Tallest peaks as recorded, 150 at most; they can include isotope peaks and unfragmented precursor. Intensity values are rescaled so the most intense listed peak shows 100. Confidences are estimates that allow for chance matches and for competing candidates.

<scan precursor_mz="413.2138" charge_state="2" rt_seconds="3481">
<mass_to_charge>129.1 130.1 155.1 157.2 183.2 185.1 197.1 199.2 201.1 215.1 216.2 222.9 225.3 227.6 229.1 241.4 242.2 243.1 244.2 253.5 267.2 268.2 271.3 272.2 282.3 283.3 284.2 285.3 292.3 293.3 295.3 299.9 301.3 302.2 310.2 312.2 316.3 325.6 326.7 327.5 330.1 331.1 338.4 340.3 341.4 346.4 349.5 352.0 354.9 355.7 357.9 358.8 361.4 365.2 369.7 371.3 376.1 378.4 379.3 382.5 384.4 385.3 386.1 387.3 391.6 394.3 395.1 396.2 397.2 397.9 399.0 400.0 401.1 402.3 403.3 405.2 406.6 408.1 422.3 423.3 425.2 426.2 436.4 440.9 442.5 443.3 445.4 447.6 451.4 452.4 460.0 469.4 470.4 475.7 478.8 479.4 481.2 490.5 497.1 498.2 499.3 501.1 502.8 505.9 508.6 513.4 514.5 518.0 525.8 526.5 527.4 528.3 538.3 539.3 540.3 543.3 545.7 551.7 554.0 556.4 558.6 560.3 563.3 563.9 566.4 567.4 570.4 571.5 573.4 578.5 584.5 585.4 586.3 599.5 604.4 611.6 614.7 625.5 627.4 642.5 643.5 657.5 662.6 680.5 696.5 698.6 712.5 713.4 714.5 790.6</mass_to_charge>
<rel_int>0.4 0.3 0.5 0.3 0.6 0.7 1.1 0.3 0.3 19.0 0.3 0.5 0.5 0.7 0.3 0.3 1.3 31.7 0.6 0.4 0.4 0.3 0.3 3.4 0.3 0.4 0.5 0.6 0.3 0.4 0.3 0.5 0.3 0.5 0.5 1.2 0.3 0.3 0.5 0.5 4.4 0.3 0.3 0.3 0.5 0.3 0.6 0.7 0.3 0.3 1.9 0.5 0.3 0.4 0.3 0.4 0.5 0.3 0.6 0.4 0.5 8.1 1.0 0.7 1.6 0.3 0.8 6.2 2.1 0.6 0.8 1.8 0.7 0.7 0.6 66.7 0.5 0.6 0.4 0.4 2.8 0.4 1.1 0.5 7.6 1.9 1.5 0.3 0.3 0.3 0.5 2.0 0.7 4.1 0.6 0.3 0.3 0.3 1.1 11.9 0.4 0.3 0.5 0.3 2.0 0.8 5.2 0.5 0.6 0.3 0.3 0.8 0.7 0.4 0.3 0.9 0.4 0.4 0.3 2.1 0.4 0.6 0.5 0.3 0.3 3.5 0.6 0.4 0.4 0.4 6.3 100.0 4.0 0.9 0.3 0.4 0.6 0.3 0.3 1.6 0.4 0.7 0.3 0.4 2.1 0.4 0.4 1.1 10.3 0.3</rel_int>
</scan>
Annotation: 498.2 y4; 215.1 b2; 442.5 b4; 556.4 b5; 425.2 b4-NH3; 405.2 precursor-NH3++; 426.2 b4-NH3 isotope; 499.3 y4 isotope
Leading candidate: DVLNNDK(+8)
P(correct): 95%
Elemental formula: C27[13C]6H56N8[15N]2O14; Theoretical neutral mass: 824.4119 Da; Error: +1.3 ppm; Backbone bonds with an ion: 4 of 6; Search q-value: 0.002; Protein's organism: Staphylococcus aureus; Measured neutral mass: 824.413 Da

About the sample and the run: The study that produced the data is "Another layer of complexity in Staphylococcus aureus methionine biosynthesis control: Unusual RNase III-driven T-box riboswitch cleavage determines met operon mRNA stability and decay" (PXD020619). Species sampled: Staphylococcus aureus subsp. aureus str. Newman. Cleavage enzyme: trypsin. Method used for fragmentation: CID. Fragment m/z values are accurate only to about 0.5.